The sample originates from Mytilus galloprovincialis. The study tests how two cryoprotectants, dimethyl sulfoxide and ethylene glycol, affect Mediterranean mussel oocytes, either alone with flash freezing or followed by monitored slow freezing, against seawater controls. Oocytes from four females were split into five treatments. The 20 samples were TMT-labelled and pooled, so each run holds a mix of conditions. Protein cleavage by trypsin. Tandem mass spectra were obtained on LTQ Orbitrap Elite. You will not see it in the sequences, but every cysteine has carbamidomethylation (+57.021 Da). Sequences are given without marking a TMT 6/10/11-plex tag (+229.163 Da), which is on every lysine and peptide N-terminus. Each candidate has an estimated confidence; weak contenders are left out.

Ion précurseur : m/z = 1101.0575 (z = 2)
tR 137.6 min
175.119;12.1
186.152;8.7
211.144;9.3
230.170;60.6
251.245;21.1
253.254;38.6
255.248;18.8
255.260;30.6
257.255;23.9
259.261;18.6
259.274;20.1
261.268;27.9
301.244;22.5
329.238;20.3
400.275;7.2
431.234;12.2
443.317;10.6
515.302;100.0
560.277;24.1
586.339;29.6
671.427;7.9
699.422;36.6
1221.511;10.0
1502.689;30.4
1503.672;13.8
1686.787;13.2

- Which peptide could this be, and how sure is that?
  VADALPLAASMQEDEQAGR (confidence 0.99)

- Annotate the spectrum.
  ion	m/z
y1	175.119
y4	431.234
y5	560.277
y11	1221.511
y14	1502.689
b1	329.238
b2	400.275
b3	515.302
b4	586.339
b5	699.422
a1	301.244
a5	671.427
internal LP	211.144
intact tag	230.170